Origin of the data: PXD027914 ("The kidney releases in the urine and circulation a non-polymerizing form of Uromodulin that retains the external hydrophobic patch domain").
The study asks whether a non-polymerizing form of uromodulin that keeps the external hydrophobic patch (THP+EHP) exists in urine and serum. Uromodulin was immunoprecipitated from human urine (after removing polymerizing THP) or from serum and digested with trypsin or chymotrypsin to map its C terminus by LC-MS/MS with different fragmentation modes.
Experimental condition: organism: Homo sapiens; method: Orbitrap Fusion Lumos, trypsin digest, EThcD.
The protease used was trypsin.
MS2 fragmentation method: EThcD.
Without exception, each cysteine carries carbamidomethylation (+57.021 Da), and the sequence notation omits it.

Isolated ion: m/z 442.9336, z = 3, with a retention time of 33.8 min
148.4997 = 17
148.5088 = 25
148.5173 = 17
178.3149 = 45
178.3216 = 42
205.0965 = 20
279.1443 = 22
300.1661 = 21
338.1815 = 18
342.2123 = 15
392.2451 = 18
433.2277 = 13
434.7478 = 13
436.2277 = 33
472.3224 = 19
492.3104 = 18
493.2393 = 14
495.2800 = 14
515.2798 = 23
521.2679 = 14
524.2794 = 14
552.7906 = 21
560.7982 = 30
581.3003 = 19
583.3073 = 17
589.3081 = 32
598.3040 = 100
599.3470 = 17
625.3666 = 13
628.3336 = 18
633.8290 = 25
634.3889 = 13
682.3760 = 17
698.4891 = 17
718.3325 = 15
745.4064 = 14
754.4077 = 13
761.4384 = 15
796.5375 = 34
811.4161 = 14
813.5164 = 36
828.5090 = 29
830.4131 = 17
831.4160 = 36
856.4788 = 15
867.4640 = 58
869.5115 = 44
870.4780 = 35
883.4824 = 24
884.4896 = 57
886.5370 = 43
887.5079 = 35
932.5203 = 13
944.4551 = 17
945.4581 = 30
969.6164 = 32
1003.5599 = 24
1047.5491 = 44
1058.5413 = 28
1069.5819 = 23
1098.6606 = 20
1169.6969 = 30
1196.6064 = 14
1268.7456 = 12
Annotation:
515.2798 → z4
856.4788 → z7
1069.5819 → z9
599.3470 → z10^2
472.3224 → c4
698.4891 → c6
813.5164 → c7
969.6164 → c8
1098.6606 → c9
1169.6969 → c10
Possible sequences:
* IKVNILDREAR, 0.90
Chemical formula: C57H103N19O17; Mass error: +0.8 ppm; Explained intensity: 15%; Cleavages seen: 8 of 10; Order taken from the database: V3-N4